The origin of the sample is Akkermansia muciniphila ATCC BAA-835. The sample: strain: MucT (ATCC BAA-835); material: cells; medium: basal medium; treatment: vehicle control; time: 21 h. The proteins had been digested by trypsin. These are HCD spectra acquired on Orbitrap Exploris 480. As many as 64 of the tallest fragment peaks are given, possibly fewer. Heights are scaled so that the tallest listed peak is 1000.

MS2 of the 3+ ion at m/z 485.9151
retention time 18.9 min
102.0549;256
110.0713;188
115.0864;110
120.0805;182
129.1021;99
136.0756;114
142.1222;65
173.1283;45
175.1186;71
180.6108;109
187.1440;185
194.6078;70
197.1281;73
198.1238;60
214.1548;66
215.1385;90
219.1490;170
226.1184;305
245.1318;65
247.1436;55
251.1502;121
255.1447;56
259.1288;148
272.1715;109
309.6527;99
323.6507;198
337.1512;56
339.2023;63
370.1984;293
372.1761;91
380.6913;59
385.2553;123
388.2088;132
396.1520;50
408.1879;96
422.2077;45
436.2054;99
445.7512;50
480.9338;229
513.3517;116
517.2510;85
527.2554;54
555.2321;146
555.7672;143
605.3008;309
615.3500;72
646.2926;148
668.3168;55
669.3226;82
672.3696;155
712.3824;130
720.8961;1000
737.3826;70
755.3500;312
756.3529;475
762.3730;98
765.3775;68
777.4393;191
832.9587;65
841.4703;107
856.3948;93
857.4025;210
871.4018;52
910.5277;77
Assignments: [(605.3008, "y13++"), (110.0713, "immonium H"), (120.0805, "immonium F"), (219.1490, "a2"), (555.7672, "y12++"), (762.3730, "y8"), (175.1186, "y1"), (247.1436, "b2"), (527.2554, "y11++")]
Best match: FVVGGPHGDSGLTGR (high)
Modified residues: none
Theoretical neutral mass: 1454.7266 Da
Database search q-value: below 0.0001
Protein: S-adenosylmethionine synthase (metK, B2UR09)
Protein positions: 241-255
Likely interfering peptide: HLHEEPQIPNYRPHYKLPR [z=5] - b2 251.1502, y2 272.1715, y3 385.2553, b3 388.2088, y4 513.3517, b4 517.2510, b5 646.2926, b7 871.4018, y7 910.5277